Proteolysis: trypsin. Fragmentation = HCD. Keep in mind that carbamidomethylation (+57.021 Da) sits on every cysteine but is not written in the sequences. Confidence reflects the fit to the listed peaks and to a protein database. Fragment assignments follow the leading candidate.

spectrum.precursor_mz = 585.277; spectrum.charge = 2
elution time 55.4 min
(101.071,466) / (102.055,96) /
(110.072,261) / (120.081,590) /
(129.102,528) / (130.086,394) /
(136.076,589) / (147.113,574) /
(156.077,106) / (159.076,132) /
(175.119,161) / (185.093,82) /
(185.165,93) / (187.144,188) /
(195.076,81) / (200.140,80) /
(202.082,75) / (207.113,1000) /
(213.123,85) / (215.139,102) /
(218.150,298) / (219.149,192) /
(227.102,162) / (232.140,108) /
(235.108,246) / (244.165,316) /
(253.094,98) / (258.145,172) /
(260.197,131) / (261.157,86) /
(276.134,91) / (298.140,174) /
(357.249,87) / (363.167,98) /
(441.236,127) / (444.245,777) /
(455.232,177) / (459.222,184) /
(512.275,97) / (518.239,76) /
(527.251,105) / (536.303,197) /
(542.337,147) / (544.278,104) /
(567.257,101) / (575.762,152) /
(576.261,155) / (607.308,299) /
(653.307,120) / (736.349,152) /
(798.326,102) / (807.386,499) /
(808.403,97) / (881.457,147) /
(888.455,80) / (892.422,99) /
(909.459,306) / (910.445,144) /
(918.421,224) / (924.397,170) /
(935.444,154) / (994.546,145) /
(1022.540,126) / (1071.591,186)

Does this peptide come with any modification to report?
No modifications to list.

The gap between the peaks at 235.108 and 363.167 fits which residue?
The interval measures 128.059 and matches glutamine (Q), residue mass 128.059.

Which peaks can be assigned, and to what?
| m/z | ion |
|---|---|
| 101.07 | immonium Q |
| 102.06 | immonium E |
| 120.08 | immonium F |
| 129.10 | y1-H2O |
| 130.09 | y1-NH3 |
| 136.08 | immonium Y |
| 147.11 | y1 |
| 200.14 | y2-H2O |
| 207.11 | a2 |
| 218.15 | y2 |
| 227.10 | int PE |
| 235.11 | b2 |
| 276.13 | int FQ |
| 298.14 | int PEA |
| 363.17 | b3 |
| 444.25 | y4 |
| 459.22 | y8-H2O++ |
| 607.31 | y5 |
| 736.35 | y6 |
| 807.39 | y7 |
| 918.42 | y8-NH3 |
| 935.44 | y8 |

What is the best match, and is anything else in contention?
SFQAEYPEAK, probability 0.99

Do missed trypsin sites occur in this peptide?
No.

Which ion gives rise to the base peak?
m/z 207.113 is a2: the first 2 residues (SF), charge 1+, minus CO.